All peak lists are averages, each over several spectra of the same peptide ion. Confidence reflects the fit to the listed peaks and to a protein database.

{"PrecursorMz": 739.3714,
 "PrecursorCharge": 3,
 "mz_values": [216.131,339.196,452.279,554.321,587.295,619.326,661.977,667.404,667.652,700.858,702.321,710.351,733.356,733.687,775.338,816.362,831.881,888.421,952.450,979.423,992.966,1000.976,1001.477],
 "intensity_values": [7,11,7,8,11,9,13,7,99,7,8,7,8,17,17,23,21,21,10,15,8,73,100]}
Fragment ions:
y5 587.295
y6 702.321
y7 816.362
y8 979.423
y13^2+ 775.338
y14^2+ 831.881
y15^2+ 888.421
y16^2+ 952.450
y17^2+ 1000.976
y17^3+ 667.652
y18^3+ 710.351
b2 216.131
b5 554.321
b6 667.404
b11^2+ 619.326
b12^2+ 700.858
parent-18^3+ 733.356
parent-17^3+ 733.687
int(PQL) 339.196
int(PQLI) 452.279
y17^2+ isotope 1001.477
Candidate: SKPQLIATFNHYNDAFGHR
Reliability: firm
Runners-up: none found
Modified residues: none | Elemental formula: C100H146N30O28 | Calculated mass: 2215.0923 Da | Share of listed intensity explained: 96% | Order not fixed by the main ion series: A7-H11, A15-R19

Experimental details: Organism of origin: Zea mays. Fragmentation was carried out by CID.